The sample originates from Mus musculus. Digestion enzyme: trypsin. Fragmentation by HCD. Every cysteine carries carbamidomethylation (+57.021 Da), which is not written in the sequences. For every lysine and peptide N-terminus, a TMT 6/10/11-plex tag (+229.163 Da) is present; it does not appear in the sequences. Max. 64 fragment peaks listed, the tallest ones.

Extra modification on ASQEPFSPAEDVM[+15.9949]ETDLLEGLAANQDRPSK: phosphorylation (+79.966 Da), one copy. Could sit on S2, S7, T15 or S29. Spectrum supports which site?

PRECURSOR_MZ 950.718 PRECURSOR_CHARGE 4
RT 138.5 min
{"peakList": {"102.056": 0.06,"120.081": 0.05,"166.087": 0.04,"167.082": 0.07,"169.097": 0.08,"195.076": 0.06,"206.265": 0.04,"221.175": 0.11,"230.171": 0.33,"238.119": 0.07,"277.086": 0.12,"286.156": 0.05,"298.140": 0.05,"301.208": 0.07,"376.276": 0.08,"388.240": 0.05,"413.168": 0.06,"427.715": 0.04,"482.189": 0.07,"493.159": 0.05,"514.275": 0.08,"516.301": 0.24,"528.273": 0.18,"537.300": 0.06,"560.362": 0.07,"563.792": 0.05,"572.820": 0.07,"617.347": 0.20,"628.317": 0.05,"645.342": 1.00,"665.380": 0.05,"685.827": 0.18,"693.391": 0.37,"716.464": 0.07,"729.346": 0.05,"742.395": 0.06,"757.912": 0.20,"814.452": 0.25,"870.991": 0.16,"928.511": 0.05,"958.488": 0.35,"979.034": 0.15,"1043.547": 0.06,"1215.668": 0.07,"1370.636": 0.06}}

Site = S7; peptide = ASQEPFS[+79.9663]PAEDVM[+15.9949]ETDLLEGLAANQDRPSK. The evidence from b3+ at 516.301, b4+ at 645.342 and b5+ at 742.395 fits S7 and not S2. Modification at S7 explains y16++ at 979.034 and y17++ at 1043.547; modification at T15 does not. The assignment to S7 agrees with y11++ at 693.391, y12++ at 757.912 and y13++ at 814.452, while the assignment to S29 does not.

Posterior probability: 99%
Peak labels: y1+ +K (376.276), y3+ +PS (560.362), y4+ +R (716.464), y7++ +NQD (537.300), y8++ +A (572.820), y9+ +A (1215.668), y11++ +GL (693.391), y12++ +E (757.912), y13++ +L (814.452), y14++ +L (870.991), y15++ +D (928.511), y16++ +T (979.034), y17++ +E (1043.547), b1+ +A (301.208), b2+ +S (388.240), b3+ +Q (516.301), b4+ +E (645.342), b5+ +P (742.395), b4-NH3+ (628.317), b7-H3PO4+ (958.488), b11-H3PO4+ (1370.636), a4+ (617.347), internal-PA (169.097), internal-M[+15.9949]E (277.086), internal-PAE (298.140), internal-PAED (413.168), internal-M[+15.9949]ETD (493.159), imm. E (102.056), imm. F (120.081), intact tag (230.171)